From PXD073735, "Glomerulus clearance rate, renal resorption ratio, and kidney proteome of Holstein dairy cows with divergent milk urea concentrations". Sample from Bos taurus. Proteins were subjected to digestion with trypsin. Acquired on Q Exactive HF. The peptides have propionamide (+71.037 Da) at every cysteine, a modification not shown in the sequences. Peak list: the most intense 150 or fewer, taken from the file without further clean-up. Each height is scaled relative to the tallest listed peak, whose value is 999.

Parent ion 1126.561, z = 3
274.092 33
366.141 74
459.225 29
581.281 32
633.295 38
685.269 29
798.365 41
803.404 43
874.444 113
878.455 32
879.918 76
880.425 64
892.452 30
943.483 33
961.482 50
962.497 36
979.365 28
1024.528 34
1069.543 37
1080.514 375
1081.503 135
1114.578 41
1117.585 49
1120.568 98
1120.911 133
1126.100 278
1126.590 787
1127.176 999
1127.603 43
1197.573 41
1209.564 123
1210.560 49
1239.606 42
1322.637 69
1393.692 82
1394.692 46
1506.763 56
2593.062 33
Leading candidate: QAAYQAGLASPENSEQLIIALEPEAASIYCR
Chance of being right: 0.90
Competing matches: -
PTMs: only the fixed ones | Elemental formula: C147H233N39O50S | Calculated monoisotopic mass: 3376.6609 Da | Intensity explained: 30% | Cleavages seen: 9 of 30 | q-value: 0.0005 | Protein match: Heat shock 70 kDa protein 12A (HSPA12A, A0AAA9RXG1) | Protein positions: 234-264 | Protein's organism: Bos taurus | Stretches of unproven order: Q1-A6, G7-L8, P11-I18, P23-R31
Ion assignments: y9 (1080.514); y10 (1209.564); y11 (1322.637); y12 (1393.692); y13 (1506.763); b6 (633.295); b8 (803.404); b9 (874.444); b10 (961.482); b10-H2O (943.483); precursor-H2O(3+) (1120.568); precursor-H2O(3+) iso1 (1120.911); y10 iso1 (1210.560); y12 iso1 (1394.692)